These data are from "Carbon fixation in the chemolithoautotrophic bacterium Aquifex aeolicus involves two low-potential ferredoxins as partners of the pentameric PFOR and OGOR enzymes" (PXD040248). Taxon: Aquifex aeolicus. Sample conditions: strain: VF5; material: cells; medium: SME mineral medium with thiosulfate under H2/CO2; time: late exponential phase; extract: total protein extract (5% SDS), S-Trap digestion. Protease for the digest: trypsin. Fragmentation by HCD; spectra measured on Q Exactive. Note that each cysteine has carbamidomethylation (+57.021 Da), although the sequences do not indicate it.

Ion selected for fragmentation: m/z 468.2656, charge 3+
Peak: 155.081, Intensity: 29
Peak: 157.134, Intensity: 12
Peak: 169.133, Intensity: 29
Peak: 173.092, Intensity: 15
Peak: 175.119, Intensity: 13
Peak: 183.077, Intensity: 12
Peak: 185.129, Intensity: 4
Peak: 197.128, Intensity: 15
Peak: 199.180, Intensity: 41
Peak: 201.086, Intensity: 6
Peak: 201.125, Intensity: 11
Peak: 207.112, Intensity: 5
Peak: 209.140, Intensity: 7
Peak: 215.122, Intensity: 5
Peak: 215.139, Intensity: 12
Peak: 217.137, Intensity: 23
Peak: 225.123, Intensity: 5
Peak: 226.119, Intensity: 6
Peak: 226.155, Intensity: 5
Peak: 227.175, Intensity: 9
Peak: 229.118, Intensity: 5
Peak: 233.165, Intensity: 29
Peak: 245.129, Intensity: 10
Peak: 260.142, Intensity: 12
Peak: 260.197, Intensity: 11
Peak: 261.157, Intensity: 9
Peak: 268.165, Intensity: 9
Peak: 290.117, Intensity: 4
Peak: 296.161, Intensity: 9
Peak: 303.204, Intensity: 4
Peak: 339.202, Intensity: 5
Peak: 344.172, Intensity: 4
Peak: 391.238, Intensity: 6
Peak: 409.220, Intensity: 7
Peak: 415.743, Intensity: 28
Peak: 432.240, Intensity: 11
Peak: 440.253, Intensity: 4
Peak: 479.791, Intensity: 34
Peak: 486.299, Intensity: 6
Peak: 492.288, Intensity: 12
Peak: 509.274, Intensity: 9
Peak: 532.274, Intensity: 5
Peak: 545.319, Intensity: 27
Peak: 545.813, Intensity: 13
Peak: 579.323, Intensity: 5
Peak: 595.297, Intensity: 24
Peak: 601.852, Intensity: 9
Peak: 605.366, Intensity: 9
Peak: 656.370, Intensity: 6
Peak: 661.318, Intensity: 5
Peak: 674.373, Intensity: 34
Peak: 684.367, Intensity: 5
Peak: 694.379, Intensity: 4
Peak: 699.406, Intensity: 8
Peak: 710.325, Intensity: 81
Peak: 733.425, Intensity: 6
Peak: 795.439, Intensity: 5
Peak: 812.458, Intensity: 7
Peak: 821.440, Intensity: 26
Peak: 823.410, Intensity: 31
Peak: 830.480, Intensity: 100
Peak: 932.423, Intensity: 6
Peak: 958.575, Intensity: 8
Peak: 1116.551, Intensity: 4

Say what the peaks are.
y2+ +LK 260.197, y3+ +M 391.238, y4+ +T 492.288, y5+ +L 605.366, y6+ +Q 733.425, y7+ +P 830.480, y7++ 415.743, y8+ +K 958.575, y8++ 479.791, y9++ +M 545.319, y10++ +I 601.852, b2+ +EA 201.086, y7-H2O+ 812.458, b2-H2O+ 183.077, b3-H2O+ 296.161, a2+ 173.092, int. PQL 339.202, int. PQLT 440.253

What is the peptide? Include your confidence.
EAIMKPQLTMLK
Est. probability: 99%

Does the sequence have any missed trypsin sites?
None were missed.

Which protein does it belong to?
Cytochrome c552 (cycB2, O67504), residues 75 to 86.

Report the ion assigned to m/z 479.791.
That's y8++ at m/z 479.791, in other words the last 8 residues (KPQLTMLK), charge 2+.